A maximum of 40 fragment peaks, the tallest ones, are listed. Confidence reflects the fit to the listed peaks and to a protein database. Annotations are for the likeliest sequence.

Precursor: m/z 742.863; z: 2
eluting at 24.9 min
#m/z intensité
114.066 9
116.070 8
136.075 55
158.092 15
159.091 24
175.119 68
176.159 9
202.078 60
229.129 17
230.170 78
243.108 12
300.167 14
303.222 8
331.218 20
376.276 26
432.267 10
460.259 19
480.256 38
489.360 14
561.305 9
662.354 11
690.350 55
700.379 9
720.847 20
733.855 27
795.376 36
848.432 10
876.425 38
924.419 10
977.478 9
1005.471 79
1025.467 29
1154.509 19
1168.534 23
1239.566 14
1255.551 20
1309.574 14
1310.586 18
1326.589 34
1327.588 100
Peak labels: 175.12 is y1 | 480.26 is y4 | 795.38 is y6 | 924.42 is y7 | 1025.47 is y8 | 1154.51 is y9 | 331.22 is b1 | 460.26 is b2 | 561.31 is b3 | 690.35 is b4 | 876.43 is b5 | 1005.47 is b6 | 1168.53 is b7 | 1239.57 is b8 | 158.09 is y1-NH3 | 229.13 is y2-NH3 | 300.17 is y3-NH3 | 303.22 is a1 | 432.27 is a2 | 662.35 is a4 | 848.43 is a5 | 977.48 is a6 | 733.86 is p-H2O^2 | 136.08 is imm Y | 159.09 is imm W | 230.17 is intact tag
Proposed sequence: (tmt)-TETEWEYAAR, probability 99%
Mods: a TMT 6/10/11-plex tag on the N-terminus; Calculated monoisotopic mass: 1483.7146 Da; Backbone bonds with an ion: 9 of 9; Protein: Gliding motility lipoprotein GldK (gldK, A0AAD0YZ93); Residues: 317-326; Neutral mass: 1483.711 Da; Cleavage: one end was not made by the enzyme

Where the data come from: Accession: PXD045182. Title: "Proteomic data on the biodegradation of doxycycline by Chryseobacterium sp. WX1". In terms of species, the sample is from Chryseobacterium sp. P567. The sample: strain: WX1; material: cells; time: 24 h; medium: doxycycline degradation medium. Proteins were proteolysed with trypsin. For these measurements the instrument was Orbitrap Exploris 480 and fragmentation was done by HCD.